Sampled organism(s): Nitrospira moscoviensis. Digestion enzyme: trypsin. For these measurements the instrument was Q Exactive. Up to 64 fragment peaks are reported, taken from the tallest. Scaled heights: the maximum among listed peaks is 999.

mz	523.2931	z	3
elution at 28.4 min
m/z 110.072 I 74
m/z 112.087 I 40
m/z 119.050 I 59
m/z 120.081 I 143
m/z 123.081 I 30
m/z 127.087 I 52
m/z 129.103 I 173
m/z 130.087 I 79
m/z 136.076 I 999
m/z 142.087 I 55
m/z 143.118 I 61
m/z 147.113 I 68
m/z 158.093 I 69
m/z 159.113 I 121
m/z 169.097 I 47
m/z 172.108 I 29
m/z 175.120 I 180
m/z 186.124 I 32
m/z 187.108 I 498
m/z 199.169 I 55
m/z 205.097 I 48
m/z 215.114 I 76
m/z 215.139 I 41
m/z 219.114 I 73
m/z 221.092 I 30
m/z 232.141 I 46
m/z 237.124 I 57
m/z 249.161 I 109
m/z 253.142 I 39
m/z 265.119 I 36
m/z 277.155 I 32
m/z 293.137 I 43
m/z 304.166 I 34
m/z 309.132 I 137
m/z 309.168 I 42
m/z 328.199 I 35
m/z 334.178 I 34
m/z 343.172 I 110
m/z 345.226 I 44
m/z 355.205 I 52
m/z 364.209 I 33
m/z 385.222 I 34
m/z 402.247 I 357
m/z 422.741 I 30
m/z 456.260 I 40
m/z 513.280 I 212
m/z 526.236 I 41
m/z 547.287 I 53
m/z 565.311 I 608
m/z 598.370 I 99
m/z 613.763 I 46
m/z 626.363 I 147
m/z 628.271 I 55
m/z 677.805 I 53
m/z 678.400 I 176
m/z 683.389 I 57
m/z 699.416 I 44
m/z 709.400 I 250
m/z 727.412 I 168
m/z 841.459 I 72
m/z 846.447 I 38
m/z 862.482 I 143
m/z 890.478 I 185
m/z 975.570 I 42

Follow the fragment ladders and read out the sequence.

Precursor record: m/z 523.2931 | charge 3+ | neutral mass 1566.857 Da.

Reading from the C-terminal end, the y series starts at water plus a proton (19.018):
y1 175.120: +156.102 = R
y2 232.141: +57.021 = G
y3 345.226: +113.085 = L/I
y4 402.247: +57.021 = G
y5 565.311: +163.064 = Y
y6 678.400: +113.089 = L/I
y7 841.459: +163.059 = Y
Subtract the last y ion from the whole peptide (MH+): 726.41 = an unresolved gap

b series read N-terminus first; origin at a proton (1.007):
b 343.172: +342.165 = a gap consistent with R + W
b 456.260: +113.088 = L/I
b 513.280: +57.020 = G
b 626.363: +113.083 = L/I
b 727.412: +101.049 = T
b 890.478: +163.066 = Y

Partial sequence: {342.165}LGLTYLYGLGR. Read L as L or I.

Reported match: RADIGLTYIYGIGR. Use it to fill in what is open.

342.165: RAD, 342.165 by calculation
Peptide mass: 1566.852 Da (calculated).

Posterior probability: 0.99
What each peak is:
136.076  immonium Y
565.311  y5
402.247  y4
709.400  b7-H2O
513.280  b5
890.478  b8
175.120  y1
678.400  y6
727.412  b7
626.363  b6
862.482  a8
343.172  b3
249.161  int YI-CO
598.370  a6
215.114  y2-NH3
841.459  y7
158.093  y1-NH3
237.124  int TY-CO
355.205  b7-H2O 2+
232.141  y2
699.416  a7
345.226  y3
215.139  int LT
456.260  b4
112.087  immonium R-NH3
265.119  int TY
328.199  y3-NH3
385.222  y4-NH3
334.178  int IYG
364.209  b7 2+
277.155  int YI
221.092  int YG